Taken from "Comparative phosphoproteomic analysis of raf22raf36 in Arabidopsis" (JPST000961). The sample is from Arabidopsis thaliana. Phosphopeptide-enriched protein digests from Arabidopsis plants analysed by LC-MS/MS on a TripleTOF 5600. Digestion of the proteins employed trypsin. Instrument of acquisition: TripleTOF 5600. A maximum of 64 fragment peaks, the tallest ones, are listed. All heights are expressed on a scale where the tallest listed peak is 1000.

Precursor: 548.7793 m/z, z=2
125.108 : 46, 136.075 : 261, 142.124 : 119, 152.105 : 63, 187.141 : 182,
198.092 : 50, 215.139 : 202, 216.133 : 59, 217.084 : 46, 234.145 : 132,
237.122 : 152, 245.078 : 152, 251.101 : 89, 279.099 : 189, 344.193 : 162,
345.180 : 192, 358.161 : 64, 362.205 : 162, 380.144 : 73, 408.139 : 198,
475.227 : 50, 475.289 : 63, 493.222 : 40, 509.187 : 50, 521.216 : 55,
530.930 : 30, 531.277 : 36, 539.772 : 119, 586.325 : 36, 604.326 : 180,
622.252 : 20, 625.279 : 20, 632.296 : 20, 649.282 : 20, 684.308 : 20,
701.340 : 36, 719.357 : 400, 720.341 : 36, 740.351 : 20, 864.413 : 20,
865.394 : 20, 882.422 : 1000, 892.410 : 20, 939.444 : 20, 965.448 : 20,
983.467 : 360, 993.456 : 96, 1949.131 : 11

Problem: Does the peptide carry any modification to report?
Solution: No, none to report.

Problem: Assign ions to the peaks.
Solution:
| m/z | ion |
|---|---|
| 136.075 | imm. Y |
| 187.141 | a2 |
| 215.139 | b2 |
| 216.133 | y2-H2O |
| 234.145 | y2 |
| 245.078 | internal DE |
| 251.101 | internal YD-CO |
| 279.099 | internal YD |
| 344.193 | y3-H2O |
| 345.180 | y3-NH3 |
| 358.161 | internal DEI |
| 362.205 | y3 |
| 380.144 | internal TYD |
| 408.139 | internal YDE |
| 475.227 | b4-H2O |
| 475.289 | y4 |
| 493.222 | b4 |
| 509.187 | internal TYDE |
| 539.772 | parent-H2O++ |
| 586.325 | y5-H2O |
| 604.326 | y5 |
| 701.340 | y6-H2O |
| 719.357 | y6 |
| 864.413 | y7-H2O |
| 865.394 | y7-NH3 |
| 882.422 | y7 |
| 965.448 | y8-H2O |
| 983.467 | y8 |

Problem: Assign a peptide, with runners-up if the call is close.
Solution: LTYDEIQSK - near certain